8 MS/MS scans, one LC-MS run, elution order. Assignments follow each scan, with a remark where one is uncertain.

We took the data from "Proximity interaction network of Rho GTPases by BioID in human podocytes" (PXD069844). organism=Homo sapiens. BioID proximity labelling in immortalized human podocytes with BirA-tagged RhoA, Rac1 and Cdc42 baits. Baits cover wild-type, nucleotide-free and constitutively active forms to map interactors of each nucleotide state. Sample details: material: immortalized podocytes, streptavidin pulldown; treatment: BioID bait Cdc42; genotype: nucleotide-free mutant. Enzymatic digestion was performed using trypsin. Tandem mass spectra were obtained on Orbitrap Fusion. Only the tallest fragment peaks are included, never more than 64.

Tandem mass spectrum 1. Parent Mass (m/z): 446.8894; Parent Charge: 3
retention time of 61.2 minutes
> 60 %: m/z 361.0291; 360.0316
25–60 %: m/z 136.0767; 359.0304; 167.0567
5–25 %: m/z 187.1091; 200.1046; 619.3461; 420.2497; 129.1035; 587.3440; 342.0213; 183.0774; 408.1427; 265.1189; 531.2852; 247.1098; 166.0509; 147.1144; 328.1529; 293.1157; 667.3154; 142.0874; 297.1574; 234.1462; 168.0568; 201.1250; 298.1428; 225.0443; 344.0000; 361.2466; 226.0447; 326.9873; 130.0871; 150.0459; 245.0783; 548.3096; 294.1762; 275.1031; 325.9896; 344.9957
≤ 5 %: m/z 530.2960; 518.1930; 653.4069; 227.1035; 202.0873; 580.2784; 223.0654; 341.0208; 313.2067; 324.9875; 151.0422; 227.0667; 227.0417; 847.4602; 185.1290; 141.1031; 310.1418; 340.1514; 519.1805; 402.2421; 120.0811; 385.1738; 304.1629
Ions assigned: 147.1144 y1 +K; 234.1462 y2 +S; 420.2497 y3 +K[Carboxymethyl]; 548.3096 y4 +Q; 619.3461 y5 +A; 847.4602 y7 +DI; 200.1046 b2 +AQ; 129.1035 y1-H2O; 130.0871 y1-NH3; 402.2421 y3-H2O; 530.2960 y4-H2O; 531.2852 y4-NH3; 183.0774 b2-NH3; 408.1427 int YED; 136.0767 imm(Y)
Ranking:
#1 AQYEDIAQK[Carboxymethyl]SK - 75%
Neutral mass: 1337.646 Da

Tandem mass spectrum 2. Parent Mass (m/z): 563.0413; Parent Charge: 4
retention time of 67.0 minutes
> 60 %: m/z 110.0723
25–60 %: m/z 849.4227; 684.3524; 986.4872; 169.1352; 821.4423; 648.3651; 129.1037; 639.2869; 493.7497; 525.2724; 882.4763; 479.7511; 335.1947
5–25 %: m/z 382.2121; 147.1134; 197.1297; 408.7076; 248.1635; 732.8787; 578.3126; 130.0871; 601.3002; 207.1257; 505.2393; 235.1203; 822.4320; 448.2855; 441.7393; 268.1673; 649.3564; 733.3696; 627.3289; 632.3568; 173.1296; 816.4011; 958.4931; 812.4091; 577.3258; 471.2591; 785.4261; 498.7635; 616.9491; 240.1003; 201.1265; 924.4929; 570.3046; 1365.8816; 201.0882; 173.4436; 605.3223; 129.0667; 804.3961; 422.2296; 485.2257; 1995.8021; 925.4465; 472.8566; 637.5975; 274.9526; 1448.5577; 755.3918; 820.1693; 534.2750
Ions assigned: 147.1134 y1 +K; 248.1635 y2 +T; 335.1947 y3 +S; 448.2855 y4 +I; 577.3258 y5 +E; 648.3651 y6 +A; 785.4261 y7 +H; 882.4763 y8 +P; 441.7393 y8^2; 498.7635 y9^2 +N; 534.2750 y10^2 +A; 632.3568 y17^3; 639.2869 b5; 849.4227 b7 +PL; 986.4872 b8 +H; 493.7497 b8^2; 627.3289 b11^2 +PVA; 684.3524 b12^2 +N; 732.8787 b13^2 +P; 601.3002 b16^3 +HAE; 129.1037 y1-H2O; 130.0871 y1-NH3; 525.2724 y10-H2O^2; 240.1003 b2-H2O; 485.2257 b8-NH3^2; 958.4931 a8; 169.1352 int PV-CO; 173.1296 int IS-CO; 197.1297 int PV; 201.0882 int AE; 201.1265 int IS; 207.1257 int HP-CO; 235.1203 int HP; 268.1673 int PVA; 382.2121 int PVAN; 110.0723 imm(H)
Ranking:
#1 EQD[Dehydrated]QRPLHPVANPHAEISTK - 60%
#2 E[Dehydrated]QDQRPLHPVANPHAEISTK - 25%
Positional isomers that this scan does not fully resolve.
Neutral mass: 2248.136 Da

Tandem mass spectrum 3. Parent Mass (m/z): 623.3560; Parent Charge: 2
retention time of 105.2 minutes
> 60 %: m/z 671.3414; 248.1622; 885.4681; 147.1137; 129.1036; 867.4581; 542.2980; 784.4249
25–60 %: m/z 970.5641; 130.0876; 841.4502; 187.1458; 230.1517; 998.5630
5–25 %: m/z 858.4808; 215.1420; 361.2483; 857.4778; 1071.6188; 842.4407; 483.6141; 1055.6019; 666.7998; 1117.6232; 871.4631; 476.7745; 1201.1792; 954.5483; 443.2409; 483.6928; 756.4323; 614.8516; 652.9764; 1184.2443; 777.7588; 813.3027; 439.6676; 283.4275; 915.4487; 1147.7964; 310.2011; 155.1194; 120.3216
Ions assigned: 147.1137 y1 +K; 248.1622 y2 +T; 361.2483 y3 +L; 1117.6232 y10; 885.4681 b8; 443.2409 b8^2; 998.5630 b9 +L; 129.1036 y1-H2O; 130.0876 y1-NH3; 230.1517 y2-H2O; 867.4581 b8-H2O; 857.4778 a8; 970.5641 a9; 614.8516 p-NH3^2
Ranking:
#1 KSPIK[Carboxymethyl]ASDLTK - 35%
Neutral mass: 1244.697 Da

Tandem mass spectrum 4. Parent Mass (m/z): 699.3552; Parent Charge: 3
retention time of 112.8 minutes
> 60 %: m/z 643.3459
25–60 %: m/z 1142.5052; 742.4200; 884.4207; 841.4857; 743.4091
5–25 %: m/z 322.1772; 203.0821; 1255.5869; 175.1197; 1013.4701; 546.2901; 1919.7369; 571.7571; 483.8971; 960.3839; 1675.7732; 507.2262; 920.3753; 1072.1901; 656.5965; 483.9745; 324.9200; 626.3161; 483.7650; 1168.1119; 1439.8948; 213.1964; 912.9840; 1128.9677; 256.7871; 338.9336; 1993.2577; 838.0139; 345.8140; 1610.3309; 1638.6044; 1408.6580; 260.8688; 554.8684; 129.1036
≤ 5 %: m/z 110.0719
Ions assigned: 175.1197 y1 +R; 546.2901 y4 +ELE; 643.3459 y5 +P; 322.1772 y5^2; 742.4200 y6 +V; 841.4857 y7 +V; 884.4207 b8; 1013.4701 b9 +E; 507.2262 b9^2; 1142.5052 b10 +E; 571.7571 b10^2; 1255.5869 b11 +L; 626.3161 y5-NH3
Ranking:
#1 LGRPSEEDEELVVPELER - 90%
Chemical formula: C89H146N24O34
Cleavages seen: 8 of 17
Neutral mass: 2095.044 Da
Residues the ladder does not order: L1-D8, E15-E17

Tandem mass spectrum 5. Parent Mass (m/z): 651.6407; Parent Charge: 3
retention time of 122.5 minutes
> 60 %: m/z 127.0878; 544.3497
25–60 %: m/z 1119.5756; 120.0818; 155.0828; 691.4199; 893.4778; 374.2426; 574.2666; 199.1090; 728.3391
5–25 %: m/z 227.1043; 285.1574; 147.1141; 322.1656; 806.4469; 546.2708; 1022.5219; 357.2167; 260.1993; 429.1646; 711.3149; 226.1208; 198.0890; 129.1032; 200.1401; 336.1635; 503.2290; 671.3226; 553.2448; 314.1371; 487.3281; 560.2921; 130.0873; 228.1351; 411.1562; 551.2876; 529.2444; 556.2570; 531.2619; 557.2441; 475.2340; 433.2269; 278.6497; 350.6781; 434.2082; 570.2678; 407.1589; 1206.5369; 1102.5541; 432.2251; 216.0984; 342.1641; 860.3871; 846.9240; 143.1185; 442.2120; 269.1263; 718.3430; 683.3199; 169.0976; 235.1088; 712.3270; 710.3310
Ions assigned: no ion series assigned
Ranking: not identified
Neutral mass: 1951.900 Da

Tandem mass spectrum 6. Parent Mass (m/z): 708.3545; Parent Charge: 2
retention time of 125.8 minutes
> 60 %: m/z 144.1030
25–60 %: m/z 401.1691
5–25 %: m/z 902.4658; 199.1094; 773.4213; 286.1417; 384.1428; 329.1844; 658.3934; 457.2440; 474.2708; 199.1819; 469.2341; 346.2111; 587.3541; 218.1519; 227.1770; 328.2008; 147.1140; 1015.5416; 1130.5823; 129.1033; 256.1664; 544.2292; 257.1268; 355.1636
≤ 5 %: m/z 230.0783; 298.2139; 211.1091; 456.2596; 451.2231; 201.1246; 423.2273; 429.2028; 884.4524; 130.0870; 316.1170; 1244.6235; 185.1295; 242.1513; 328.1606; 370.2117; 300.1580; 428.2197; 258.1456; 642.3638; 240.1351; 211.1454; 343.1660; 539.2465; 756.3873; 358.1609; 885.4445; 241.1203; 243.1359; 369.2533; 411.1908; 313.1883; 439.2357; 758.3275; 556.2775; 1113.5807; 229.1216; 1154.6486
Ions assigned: 147.1140 y1 +K; 902.4658 y9; 1015.5416 y10 +I; 1130.5823 y11 +D; 286.1417 b2 +K[Formyl]E; 401.1691 b3 +D; 428.2197 b8^2; 130.0870 y1-NH3; 884.4524 y9-H2O; 885.4445 y9-NH3; 384.1428 b3-NH3; 129.1033 a1; 258.1456 a2; 300.1580 int DIA; 358.1609 int EDI; 429.2028 int EDIA
Ranking:
#1 K[Formyl]EDIAVNGEVEGK - 40%
Neutral mass: 1414.694 Da

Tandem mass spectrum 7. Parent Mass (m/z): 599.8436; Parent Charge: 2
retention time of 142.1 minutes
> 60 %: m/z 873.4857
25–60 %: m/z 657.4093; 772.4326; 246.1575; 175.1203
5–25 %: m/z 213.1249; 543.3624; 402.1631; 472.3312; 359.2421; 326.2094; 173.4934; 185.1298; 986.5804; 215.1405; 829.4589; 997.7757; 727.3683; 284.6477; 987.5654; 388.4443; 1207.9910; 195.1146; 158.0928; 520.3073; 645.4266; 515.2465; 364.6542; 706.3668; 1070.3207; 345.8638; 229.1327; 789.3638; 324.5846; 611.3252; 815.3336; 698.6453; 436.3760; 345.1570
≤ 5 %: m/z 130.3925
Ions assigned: 175.1203 y1 +R; 246.1575 y2 +A; 359.2421 y3 +I; 472.3312 y4 +L; 543.3624 y5 +A; 657.4093 y6 +N; 772.4326 y7 +D; 873.4857 y8 +T; 986.5804 y9 +L; 213.1249 b2 +[Formyl]-IA; 326.2094 b3 +L; 727.3683 b7; 158.0928 y1-NH3; 229.1327 y2-NH3; 520.3073 y10-H2O^2; 195.1146 b2-H2O; 185.1298 a2; 215.1405 int LT; 402.1631 int TDNA
Ranking:
#1 [Formyl]-IALTDNALIAR - 90%
Chemical formula: C52H91N15O17
Cleavages seen: 9 of 10
Neutral mass: 1197.673 Da
Residues the ladder does not order: I1-A2

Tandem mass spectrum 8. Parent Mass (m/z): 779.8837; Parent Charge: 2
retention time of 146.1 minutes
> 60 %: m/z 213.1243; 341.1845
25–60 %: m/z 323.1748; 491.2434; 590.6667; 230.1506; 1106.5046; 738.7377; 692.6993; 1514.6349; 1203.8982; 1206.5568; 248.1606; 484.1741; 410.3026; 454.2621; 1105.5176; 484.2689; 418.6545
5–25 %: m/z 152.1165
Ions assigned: 248.1606 y2 +TK; 491.2434 y4 +NE; 1105.5176 y9; 213.1243 b2 +[Formyl]-IA; 341.1845 b3 +Q; 454.2621 b4 +L; 230.1506 y2-H2O; 323.1748 b3-H2O
Ranking:
#1 [Formyl]-IAQLEEQLDNETK - 40%
Neutral mass: 1557.753 Da